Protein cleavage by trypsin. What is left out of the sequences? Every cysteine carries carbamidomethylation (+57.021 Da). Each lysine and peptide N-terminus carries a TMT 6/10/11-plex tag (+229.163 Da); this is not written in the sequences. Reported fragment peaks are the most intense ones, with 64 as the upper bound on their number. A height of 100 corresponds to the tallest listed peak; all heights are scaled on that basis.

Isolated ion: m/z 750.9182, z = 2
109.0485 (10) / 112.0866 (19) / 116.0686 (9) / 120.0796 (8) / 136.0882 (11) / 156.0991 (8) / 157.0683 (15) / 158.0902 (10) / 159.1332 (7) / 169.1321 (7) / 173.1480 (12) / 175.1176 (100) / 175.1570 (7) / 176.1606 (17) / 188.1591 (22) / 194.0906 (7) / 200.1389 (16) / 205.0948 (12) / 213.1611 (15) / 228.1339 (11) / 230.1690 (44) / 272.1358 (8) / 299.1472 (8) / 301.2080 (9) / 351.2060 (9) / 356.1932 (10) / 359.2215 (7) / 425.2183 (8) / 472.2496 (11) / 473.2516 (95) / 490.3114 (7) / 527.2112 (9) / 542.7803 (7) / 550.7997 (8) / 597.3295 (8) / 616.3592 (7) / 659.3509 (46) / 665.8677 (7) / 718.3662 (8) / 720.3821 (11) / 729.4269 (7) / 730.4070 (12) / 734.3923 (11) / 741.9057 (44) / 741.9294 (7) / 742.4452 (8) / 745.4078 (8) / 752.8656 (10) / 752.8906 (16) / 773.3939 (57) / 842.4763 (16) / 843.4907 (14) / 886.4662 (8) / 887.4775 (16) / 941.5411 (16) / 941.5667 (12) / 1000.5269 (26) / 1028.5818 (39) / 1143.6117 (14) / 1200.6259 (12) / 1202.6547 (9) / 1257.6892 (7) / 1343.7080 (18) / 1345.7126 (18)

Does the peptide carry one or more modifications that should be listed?
Negative.

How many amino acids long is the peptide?
It contains 12 residues.

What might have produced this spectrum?
AGDSVNINVLNR, probability 0.99

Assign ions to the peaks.
175.1176 -> y1, 473.2516 -> b3, 773.3939 -> b6, 659.3509 -> b5, 230.1690 -> whole tag, 741.9057 -> precursor-H2O^2, 1028.5818 -> y9, 1000.5269 -> b8, 112.0866 -> imm. R-NH3, 200.1389 -> NI-CO internal, 941.5411 -> y8, 842.4763 -> y7, 1143.6117 -> y10, 1200.6259 -> y11, 228.1339 -> NI internal, 158.0902 -> y1-NH3, 301.2080 -> b1, 886.4662 -> b7, 272.1358 -> y2-NH3

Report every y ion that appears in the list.
y1, y7, y8, y9, y10 and y11.